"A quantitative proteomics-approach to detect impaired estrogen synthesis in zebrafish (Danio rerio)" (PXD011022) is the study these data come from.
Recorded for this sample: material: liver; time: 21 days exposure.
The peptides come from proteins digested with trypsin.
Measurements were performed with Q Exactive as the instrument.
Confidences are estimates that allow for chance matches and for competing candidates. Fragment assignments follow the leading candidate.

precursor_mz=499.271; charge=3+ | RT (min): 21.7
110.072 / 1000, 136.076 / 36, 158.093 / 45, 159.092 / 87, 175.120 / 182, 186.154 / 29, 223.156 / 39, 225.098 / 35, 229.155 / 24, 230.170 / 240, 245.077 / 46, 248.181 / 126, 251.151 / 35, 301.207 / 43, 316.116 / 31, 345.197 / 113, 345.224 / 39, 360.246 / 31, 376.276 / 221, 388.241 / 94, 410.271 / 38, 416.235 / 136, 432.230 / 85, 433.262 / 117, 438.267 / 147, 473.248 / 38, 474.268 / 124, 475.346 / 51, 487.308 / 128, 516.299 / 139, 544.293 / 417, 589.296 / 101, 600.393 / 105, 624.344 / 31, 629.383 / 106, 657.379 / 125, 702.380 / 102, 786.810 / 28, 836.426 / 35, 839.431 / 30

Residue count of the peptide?
11 residues.

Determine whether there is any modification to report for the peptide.
Yes, this peptide carries a TMT 6/10/11-plex tag on the N-terminus.

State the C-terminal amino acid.
Arginine, written R.

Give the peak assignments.
y1 +R (175.120), y3 +AV (345.224), y4 +E (474.268), y5 +D (589.296), y6 +L (702.380), y7 +H (839.431), b1 +[+229.1629]-D (345.197), b2 +A (416.235), b3 +Q (544.293), b4 +L (657.379), y1-NH3 (158.093), a2 (388.241), a3 (516.299), a4 (629.383), internal LH-CO (223.156), internal DE (245.077), internal LH (251.151), internal DEA (316.116), H immonium (110.072), tag ion (230.170)

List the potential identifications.
[+229.1629]-DAQLHLDEAVR
P(correct): 0.99
Next best: none found